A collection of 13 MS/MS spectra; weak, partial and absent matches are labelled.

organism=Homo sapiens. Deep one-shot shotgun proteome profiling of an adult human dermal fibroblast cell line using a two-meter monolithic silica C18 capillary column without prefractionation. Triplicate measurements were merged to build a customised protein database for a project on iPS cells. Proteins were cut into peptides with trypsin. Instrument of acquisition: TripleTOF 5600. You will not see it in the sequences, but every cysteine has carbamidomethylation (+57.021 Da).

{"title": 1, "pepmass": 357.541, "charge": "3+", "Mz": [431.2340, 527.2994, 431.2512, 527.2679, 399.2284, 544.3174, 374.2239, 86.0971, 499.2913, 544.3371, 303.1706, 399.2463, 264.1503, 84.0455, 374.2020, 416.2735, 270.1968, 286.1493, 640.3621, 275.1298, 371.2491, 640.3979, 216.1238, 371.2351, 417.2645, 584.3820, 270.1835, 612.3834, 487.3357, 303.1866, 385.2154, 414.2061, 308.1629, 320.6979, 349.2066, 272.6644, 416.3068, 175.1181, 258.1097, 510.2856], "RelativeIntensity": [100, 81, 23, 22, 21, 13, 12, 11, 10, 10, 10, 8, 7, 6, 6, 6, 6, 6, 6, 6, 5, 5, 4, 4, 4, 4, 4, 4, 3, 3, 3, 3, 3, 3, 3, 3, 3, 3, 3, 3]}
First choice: RLEQLGAQR
Confidence in the match: 0.99
Elemental formula: C44H79N17O14
Protein match: NADPH--cytochrome P450 reductase (POR, P16435)
Neutral mass: 1069.601 Da
Fragment annotation: y1+ 175.1181 | y4+ 431.2340 | y4++ 216.1238 | y5+ 544.3174 | y5++ 272.6644 | b2+ 270.1968 | b3+ 399.2284 | b4+ 527.2994 | b4++ 264.1503 | b5++ 320.6979 | b6++ 349.2066 | y2-NH3+ 286.1493 | y4-NH3+ 414.2061 | a3+ 371.2351 | int(EQ) 258.1097 | imm(E-H2O) 84.0455 | imm(L/I) 86.0971

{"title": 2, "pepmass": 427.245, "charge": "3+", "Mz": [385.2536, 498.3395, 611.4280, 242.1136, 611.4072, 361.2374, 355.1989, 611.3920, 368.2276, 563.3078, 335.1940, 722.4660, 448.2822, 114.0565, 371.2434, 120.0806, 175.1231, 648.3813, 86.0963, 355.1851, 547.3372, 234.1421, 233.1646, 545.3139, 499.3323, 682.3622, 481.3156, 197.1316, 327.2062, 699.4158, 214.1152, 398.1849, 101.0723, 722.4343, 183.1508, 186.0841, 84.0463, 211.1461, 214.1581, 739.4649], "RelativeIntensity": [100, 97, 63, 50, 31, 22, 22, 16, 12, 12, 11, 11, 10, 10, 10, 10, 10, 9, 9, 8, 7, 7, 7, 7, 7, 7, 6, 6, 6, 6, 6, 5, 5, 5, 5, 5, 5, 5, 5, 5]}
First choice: FLANVSTVLTSK
Confidence in the match: 0.90
Elemental formula: C58H98N14O18
Protein match: Hemoglobin subunit alpha (HBA, P01966)
Neutral mass: 1278.713 Da
Fragment annotation: y2+ 234.1421 | y3+ 335.1940 | y4+ 448.2822 | y5+ 547.3372 | y6+ 648.3813 | b5+ 545.3139 | a2+ 233.1646 | imm(L/I) 86.0963 | imm(F) 120.0806

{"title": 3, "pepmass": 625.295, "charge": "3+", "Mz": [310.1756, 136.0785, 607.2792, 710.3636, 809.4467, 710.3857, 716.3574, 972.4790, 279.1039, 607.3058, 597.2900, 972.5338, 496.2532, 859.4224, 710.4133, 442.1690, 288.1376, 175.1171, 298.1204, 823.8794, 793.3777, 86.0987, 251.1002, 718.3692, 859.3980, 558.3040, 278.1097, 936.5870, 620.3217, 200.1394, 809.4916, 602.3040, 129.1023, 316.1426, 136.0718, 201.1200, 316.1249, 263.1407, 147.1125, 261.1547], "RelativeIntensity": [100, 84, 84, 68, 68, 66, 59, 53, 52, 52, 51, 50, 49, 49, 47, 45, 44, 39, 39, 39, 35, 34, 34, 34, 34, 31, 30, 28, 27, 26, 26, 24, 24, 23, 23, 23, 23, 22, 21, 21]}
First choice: VQMKAIDDNQEM[Oxidation]PPNK
Confidence in the match: 0.90
Elemental formula: C77H128N22O28S2
Protein match: THO complex subunit 2 (THOC2, Q8NI27)
Neutral mass: 1872.863 Da
Fragment annotation: y1+ 147.1125 | y2+ 261.1547 | y5+ 602.3040 | y7+ 859.3980 | y14++ 823.8794 | b5+ 558.3040 | y1-H2O+ 129.1023 | a2+ 200.1394 | imm(L/I) 86.0987

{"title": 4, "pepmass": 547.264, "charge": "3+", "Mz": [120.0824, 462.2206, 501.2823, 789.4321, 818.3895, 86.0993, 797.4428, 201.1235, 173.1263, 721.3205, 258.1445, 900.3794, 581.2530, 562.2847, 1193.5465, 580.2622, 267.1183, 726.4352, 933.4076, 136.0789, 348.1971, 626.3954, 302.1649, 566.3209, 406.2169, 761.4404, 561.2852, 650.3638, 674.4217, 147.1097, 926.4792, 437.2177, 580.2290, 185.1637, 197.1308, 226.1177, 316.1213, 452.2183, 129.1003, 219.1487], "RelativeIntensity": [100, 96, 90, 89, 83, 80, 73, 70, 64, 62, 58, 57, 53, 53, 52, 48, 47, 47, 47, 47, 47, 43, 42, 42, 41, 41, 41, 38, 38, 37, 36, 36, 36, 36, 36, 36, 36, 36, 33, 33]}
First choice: TVFVCDEDATLELK
Confidence in the match: 0.90
Elemental formula: C71H114N16O26S
Protein match: Glucosamine-6-phosphate deaminase 1 (GNPDA1, P46926)
Neutral mass: 1638.770 Da
Fragment annotation: y6+ 674.4217 | y7+ 789.4321 | y10+ 1193.5465 | b2+ 201.1235 | b3+ 348.1971 | a2+ 173.1263 | imm(L/I) 86.0993 | imm(F) 120.0824

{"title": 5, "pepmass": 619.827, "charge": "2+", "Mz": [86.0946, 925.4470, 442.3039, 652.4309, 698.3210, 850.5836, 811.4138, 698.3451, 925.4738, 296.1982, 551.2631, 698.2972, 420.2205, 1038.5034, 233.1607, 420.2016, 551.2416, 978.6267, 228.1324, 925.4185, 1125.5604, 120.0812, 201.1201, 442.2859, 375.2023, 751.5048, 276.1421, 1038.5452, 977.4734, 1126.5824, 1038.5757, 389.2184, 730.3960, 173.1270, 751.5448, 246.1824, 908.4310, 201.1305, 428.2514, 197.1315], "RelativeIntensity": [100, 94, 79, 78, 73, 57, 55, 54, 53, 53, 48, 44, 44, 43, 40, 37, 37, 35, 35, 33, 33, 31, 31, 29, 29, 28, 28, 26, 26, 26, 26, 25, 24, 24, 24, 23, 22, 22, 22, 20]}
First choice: LSINLFMGSEK
Confidence in the match: 0.99
Elemental formula: C55H91N13O17S
Protein match: VPS35 endosomal protein-sorting factor-like (VPS35L, Q7Z3J2)
Neutral mass: 1237.639 Da
Fragment annotation: y4+ 420.2016 | y5+ 551.2416 | y6+ 698.3210 | y7+ 811.4138 | y8+ 925.4470 | y9+ 1038.5452 | y10+ 1125.5604 | b2+ 201.1201 | b4+ 428.2514 | y8-NH3+ 908.4310 | b3-H2O+ 296.1982 | a2+ 173.1270 | int(NLF) 375.2023 | imm(L/I) 86.0946 | imm(F) 120.0812

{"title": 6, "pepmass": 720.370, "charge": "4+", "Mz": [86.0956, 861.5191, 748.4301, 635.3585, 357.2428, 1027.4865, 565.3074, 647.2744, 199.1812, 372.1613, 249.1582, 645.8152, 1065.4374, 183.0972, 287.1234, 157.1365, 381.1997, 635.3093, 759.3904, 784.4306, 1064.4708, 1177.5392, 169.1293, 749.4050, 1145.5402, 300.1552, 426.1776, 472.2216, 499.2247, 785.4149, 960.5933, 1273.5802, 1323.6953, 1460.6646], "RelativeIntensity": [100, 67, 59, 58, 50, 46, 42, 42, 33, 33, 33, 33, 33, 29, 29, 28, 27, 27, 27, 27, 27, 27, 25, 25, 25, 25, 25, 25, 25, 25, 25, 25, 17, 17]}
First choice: ALLDSQFSYQHAIEESVVLIYDPIK
Confidence in the match: 0.60
Neutral mass: 2877.451 Da
Fragment annotation: y6+ 748.4301 | y7+ 861.5191 | y8+ 960.5933 | b11++ 645.8152 | b11-NH3+ 1273.5802 | a2+ 157.1365 | imm(L/I) 86.0956

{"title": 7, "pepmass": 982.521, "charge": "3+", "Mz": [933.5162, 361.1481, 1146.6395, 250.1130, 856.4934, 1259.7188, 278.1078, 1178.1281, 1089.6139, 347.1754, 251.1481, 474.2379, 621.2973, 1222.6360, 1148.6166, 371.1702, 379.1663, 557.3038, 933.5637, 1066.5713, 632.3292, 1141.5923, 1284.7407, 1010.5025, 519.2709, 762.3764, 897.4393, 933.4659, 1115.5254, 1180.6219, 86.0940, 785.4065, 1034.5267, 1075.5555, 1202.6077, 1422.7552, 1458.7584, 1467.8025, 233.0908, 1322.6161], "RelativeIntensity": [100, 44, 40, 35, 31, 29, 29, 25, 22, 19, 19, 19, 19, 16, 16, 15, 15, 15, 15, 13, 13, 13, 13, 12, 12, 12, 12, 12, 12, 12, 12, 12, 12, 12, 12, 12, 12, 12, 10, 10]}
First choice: NYTLVTVFGNLHQAQLGGVPGTYQLVR
Confidence in the match: 0.90
Elemental formula: C134H209N37O38
Protein match: Nuclear pore complex protein Nup93 (NUP93, Q8N1F7)
Neutral mass: 2944.541 Da
Fragment annotation: y8+ 933.5162 | y10+ 1089.6139 | y11+ 1146.6395 | y12+ 1259.7188 | y22++ 1178.1281 | b3+ 379.1663 | b11+ 1222.6360 | b3-H2O+ 361.1481 | b4-H2O+ 474.2379 | b21-NH3++ 1075.5555 | imm(L/I) 86.0940

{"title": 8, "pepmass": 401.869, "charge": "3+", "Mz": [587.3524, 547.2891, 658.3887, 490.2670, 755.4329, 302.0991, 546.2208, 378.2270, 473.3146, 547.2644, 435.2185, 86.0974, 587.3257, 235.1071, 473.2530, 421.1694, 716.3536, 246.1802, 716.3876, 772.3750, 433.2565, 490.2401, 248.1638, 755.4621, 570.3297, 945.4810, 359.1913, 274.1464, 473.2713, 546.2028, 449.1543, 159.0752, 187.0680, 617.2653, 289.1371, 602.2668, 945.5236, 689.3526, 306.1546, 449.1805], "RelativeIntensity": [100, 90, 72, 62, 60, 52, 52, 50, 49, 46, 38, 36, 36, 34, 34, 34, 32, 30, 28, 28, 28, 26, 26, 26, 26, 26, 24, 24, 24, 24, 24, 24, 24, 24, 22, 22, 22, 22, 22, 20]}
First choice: GEDFPANNIVK
Confidence in the match: 0.99
Elemental formula: C53H82N14O18
Protein match: Translocon-associated protein subunit alpha (SSR1, P43307)
Neutral mass: 1202.585 Da
Fragment annotation: y2+ 246.1802 | y4+ 473.3146 | y5+ 587.3524 | y6+ 658.3887 | y7+ 755.4329 | y7++ 378.2270 | b2+ 187.0680 | b3+ 302.0991 | b5+ 546.2208 | b6+ 617.2653 | y5-NH3+ 570.3297 | a2+ 159.0752 | imm(L/I) 86.0974

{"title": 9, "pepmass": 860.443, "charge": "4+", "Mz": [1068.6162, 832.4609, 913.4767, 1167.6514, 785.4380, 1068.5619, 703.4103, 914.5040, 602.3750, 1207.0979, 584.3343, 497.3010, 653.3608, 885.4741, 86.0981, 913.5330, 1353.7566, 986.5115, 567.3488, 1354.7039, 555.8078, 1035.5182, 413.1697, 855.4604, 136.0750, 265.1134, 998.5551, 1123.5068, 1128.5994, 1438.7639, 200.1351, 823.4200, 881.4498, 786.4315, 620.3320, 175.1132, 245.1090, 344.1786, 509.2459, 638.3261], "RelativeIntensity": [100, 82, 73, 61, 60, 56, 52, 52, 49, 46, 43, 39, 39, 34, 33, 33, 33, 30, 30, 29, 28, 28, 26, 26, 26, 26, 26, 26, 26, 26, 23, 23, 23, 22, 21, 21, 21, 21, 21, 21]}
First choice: RLNLSSNQITELSLCIDQWVHVETLNLSR
Confidence in the match: 0.90
Elemental formula: C148H244N44O48S
Protein match: Protein flightless-1 homolog (FLII, Q13045)
Neutral mass: 3437.743 Da
Fragment annotation: y6+ 703.4103 | y7+ 832.4609 | y9+ 1068.5619 | y10+ 1167.6514 | y10++ 584.3343 | y14++ 855.4604 | y17++ 1035.5182 | y20++ 1207.0979 | y22+++ 885.4741 | b7+ 785.4380 | b8+ 913.4767 | y8-NH3+ 914.5040 | b6-H2O+ 653.3608 | b10-NH3++ 555.8078 | b11-NH3++ 620.3320 | b13-H2O+ 1438.7639 | imm(L/I) 86.0981

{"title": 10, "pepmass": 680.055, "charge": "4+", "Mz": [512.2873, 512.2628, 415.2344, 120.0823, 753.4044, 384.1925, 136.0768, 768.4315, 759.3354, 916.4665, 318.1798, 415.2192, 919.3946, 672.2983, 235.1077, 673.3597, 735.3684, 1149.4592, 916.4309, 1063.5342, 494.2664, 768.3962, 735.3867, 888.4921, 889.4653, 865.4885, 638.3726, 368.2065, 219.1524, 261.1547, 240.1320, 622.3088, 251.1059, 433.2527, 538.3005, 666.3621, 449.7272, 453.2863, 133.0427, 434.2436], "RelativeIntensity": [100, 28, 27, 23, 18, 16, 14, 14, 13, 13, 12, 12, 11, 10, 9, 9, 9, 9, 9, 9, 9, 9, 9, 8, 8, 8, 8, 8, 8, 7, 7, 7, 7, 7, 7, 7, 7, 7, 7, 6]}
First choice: GRVPAGQSYFVDFGSTECSCPPGGGK
Confidence in the match: 0.90
Elemental formula: C116H173N33O39S2
Protein match: Fibulin-2 (FBLN2, P98095)
Neutral mass: 2716.191 Da
Fragment annotation: y3+ 261.1547 | y4+ 318.1798 | y5+ 415.2344 | y6+ 512.2873 | y8+ 759.3354 | y11+ 1149.4592 | b6+ 538.3005 | b7+ 666.3621 | b8+ 753.4044 | b9+ 916.4665 | b10+ 1063.5342 | b8-H2O+ 735.3867 | b9-H2O++ 449.7272 | a7+ 638.3726 | imm(F) 120.0823 | imm(C(cam)) 133.0427 | imm(Y) 136.0768

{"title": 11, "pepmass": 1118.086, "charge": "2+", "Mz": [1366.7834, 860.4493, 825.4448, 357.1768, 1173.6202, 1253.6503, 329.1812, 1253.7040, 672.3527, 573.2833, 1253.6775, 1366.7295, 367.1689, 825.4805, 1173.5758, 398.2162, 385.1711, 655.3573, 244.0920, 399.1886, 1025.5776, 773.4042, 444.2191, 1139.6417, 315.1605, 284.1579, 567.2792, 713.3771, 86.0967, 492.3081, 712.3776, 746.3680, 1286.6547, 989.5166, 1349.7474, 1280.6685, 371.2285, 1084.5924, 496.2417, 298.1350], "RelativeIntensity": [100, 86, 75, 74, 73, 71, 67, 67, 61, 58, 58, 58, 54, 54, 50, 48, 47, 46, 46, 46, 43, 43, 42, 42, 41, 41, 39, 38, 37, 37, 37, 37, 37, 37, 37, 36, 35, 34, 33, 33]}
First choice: LGDAVEQGVINNTVLGYFIGR
Confidence in the match: 0.90
Elemental formula: C100H159N27O31
Protein match: Glycine--tRNA ligase (GARS1, P41250)
Neutral mass: 2234.157 Da
Fragment annotation: y5+ 655.3573 | y6+ 712.3776 | y9+ 1025.5776 | y11+ 1253.6503 | b4+ 357.1768 | b6-H2O+ 567.2792 | a4+ 329.1812 | int(GDA) 244.0920 | int(TVLG) 371.2285 | imm(L/I) 86.0967

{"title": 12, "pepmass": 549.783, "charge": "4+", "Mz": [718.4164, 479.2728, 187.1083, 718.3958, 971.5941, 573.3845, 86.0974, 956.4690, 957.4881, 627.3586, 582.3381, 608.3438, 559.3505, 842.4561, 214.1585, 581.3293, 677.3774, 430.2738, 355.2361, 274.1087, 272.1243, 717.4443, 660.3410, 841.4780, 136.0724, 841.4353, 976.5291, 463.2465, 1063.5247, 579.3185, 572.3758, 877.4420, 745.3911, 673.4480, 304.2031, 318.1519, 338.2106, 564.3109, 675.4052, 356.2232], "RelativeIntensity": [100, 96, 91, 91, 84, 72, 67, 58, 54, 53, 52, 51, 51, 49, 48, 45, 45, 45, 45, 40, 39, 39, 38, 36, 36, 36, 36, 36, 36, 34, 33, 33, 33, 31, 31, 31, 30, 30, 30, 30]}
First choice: QILVGDIGDTVEDPYTSFVK
Confidence in the match: 0.60
Neutral mass: 2195.103 Da
Fragment annotation: y5+ 581.3293 | y7+ 841.4353 | y8+ 956.4690 | b3+ 355.2361 | y4-NH3+ 463.2465 | y5-NH3+ 564.3109 | b3-NH3+ 338.2106 | b6-H2O+ 608.3438 | a2+ 214.1585 | int(VGD) 272.1243 | imm(L/I) 86.0974

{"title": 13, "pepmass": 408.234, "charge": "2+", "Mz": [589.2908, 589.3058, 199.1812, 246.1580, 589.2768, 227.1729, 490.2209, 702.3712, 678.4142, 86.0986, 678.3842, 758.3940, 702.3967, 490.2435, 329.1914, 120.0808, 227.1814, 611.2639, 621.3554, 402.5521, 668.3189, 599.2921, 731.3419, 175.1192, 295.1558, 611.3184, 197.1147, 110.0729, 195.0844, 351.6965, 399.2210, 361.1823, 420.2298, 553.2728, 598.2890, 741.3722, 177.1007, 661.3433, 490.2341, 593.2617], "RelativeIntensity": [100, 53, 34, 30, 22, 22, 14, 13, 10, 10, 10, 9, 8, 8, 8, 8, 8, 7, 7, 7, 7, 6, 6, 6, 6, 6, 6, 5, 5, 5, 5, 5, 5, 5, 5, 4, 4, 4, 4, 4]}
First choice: IIVEADR
Confidence in the match: 0.95
Elemental formula: C35H62N10O12
Protein match: DNA-directed RNA polymerase III subunit RPC2 (POLR3B, Q9NW08)
Neutral mass: 814.453 Da
Fragment annotation: y1+ 175.1192 | y3+ 361.1823 | y4+ 490.2209 | y5+ 589.2908 | y5++ 295.1558 | y6+ 702.3712 | y6++ 351.6965 | b2+ 227.1729 | a2+ 199.1812 | imm(L/I) 86.0986